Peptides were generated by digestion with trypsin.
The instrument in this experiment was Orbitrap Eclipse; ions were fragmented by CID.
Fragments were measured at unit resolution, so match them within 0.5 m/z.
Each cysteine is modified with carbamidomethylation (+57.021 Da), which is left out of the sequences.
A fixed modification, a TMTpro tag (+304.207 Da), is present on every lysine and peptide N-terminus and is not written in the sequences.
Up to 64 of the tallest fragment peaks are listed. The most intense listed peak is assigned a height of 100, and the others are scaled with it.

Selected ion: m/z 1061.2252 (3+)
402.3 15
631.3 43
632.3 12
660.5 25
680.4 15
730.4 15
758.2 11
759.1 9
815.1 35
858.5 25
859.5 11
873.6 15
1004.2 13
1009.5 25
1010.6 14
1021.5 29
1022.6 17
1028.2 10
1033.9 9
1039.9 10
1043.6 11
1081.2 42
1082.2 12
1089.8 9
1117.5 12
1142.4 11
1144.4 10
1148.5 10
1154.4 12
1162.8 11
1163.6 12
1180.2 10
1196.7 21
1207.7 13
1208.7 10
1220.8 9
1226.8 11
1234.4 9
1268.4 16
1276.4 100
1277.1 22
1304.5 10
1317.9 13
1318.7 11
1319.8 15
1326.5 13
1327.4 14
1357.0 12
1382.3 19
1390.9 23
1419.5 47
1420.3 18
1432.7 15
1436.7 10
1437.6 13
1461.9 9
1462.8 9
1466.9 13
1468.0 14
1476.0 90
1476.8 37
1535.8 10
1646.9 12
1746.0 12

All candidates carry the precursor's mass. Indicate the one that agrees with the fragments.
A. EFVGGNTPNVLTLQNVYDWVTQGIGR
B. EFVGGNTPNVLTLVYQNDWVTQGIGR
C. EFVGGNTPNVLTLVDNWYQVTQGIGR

C

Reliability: high, 99%
Fragment annotation: 402.3 y4 | 631.3 y6 | 632.3 y6 13C | 660.5 b10^2 | 680.4 b3 | 730.4 y7 | 815.1 b13-H2O^2 | 858.5 y8 | 859.5 y8 13C | 873.6 b14^2 | 1009.5 b7 | 1010.6 b7 13C | 1021.5 y9 | 1022.6 y9 13C | 1081.2 b17^2 | 1162.8 b18^2 | 1207.7 y10 | 1208.7 y10 13C | 1226.8 b19^2 | 1276.4 b20^2 | 1317.9 b21-H2O^2 | 1319.8 b10 | 1390.9 b22^2 | 1419.5 b23^2 | 1432.7 b11 | 1436.7 y12 | 1466.9 b24-H2O^2 | 1476.0 b24^2 | 1535.8 y13 | 1646.9 b13 | 1746.0 b14